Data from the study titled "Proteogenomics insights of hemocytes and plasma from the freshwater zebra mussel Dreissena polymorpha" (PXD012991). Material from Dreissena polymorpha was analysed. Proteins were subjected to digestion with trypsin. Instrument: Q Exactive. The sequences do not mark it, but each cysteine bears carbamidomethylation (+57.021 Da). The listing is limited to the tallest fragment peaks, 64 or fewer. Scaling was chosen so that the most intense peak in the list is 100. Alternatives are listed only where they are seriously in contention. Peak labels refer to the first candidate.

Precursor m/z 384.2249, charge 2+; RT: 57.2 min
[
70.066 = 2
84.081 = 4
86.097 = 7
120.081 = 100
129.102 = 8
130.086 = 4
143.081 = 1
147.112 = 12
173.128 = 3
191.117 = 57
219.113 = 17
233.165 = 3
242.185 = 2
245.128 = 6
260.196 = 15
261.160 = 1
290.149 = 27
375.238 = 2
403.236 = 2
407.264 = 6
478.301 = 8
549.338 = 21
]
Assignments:
147.11 y1
260.20 y2
478.30 y4
549.34 y5
219.11 b2
290.15 b3
129.10 y1-18
130.09 y1-17
242.19 y2-18
191.12 a2
143.08 int(AA)
403.24 int(AFAL)
84.08 imm K-17
86.10 imm L/I
120.08 imm F
Likeliest peptide: FAAFALK (strong)
Modified residues: none
Chemical formula: C39H58N8O8
Precursor error: -3.3 ppm
From protein: SAP domain-containing protein (DPMN_086613, A0A9D4KQR4)
Species: Dreissena polymorpha
Neutral mass: 766.435 Da
Residues the ladder does not order: F1-A2, F4-A5